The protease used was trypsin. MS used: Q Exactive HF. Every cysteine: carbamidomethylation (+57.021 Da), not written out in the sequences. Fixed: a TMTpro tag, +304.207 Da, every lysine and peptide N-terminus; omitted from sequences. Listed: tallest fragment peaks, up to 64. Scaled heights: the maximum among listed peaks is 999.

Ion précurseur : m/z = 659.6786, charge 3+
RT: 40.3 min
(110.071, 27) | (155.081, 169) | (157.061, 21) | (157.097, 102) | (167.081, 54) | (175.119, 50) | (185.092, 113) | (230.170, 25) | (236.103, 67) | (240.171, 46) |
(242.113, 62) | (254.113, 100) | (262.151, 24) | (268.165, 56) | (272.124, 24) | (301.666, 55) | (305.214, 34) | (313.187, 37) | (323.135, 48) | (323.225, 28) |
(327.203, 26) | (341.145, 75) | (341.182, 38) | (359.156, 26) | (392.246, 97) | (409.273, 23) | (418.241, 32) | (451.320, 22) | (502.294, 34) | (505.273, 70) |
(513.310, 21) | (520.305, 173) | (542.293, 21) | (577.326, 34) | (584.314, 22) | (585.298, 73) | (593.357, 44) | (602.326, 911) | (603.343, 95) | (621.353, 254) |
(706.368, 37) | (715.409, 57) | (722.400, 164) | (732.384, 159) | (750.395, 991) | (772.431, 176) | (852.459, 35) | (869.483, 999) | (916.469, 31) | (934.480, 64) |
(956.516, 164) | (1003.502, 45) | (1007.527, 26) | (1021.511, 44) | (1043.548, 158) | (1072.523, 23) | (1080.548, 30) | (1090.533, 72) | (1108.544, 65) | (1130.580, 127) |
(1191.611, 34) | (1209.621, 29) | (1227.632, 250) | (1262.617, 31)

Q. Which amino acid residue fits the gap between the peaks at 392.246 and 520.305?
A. With a residue mass of 128.059, glutamine (Q) matches the gap of 128.059.

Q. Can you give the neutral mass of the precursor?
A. Multiplying (m/z − 1.00728) by 3 gives a neutral mass of 1976.014 Da.

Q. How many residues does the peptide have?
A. 17 residues long.

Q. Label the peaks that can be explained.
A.
175.119 y1 +R
262.151 y2 +S
418.241 y4 +GV
505.273 y5 +S
602.326 y6 +P
301.666 y6++
715.409 y7 +I
772.431 y8 +G
869.483 y9 +P
956.516 y10 +S
1043.548 y11 +S
1130.580 y12 +S
1227.632 y13 +P
392.246 b1 +S
520.305 b2 +Q
621.353 b3 +T
750.395 b4 +E
934.480 b6 +PS
1021.511 b7 +S
1108.544 b8 +S
1262.617 b10 +PG
584.314 y6-H2O
585.298 y6-NH3
852.459 y9-NH3
1209.621 y13-H2O
502.294 b2-H2O
603.343 b3-H2O
732.384 b4-H2O
916.469 b6-H2O
1003.502 b7-H2O
1090.533 b8-H2O
593.357 a3
722.400 a4
1080.548 a8
155.081 internal PG
157.097 internal GV
167.081 internal PS-H2O
185.092 internal PS
242.113 internal SPG
254.113 internal PSS-H2O
268.165 internal PGI
272.124 internal PSS
341.145 internal QTE-H2O
341.182 internal PSGV
359.156 internal QTE
305.214 tag ion

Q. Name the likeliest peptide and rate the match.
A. SQTEPSSSPGIPSGVSR, confident

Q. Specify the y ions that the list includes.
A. y1, y2, y4, y5, y6, y7, y8, y9, y10, y11, y12 and y13.